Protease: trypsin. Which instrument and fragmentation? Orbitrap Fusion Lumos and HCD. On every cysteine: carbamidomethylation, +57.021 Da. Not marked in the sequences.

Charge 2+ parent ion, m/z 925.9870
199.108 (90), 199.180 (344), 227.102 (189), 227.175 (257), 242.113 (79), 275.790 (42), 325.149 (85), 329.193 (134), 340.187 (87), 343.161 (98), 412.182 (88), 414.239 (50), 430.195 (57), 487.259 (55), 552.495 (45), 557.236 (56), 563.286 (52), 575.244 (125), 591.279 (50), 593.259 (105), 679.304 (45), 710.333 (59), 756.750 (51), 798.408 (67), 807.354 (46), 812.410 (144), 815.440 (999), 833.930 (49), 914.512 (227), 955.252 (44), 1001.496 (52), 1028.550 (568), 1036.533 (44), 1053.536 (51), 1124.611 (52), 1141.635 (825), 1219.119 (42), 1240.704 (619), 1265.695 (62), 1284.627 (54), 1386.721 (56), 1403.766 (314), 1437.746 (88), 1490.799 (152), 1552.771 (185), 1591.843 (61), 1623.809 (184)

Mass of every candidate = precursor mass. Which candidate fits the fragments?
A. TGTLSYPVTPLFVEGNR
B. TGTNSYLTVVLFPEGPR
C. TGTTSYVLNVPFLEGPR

C, sequence TGTTSYVLNVPFLEGPR.

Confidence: 0.99
Fragment assignments:
242.113	b3-H2O
329.193	y3
343.161	b4-H2O
430.195	b5-H2O
593.259	b6-H2O
710.333	b7
798.408	y7-NH3
815.440	y7
914.512	y8
1028.550	y9
1036.533	b10
1124.611	y10-NH3
1141.635	y10
1240.704	y11
1403.766	y12
1490.799	y13
1591.843	y14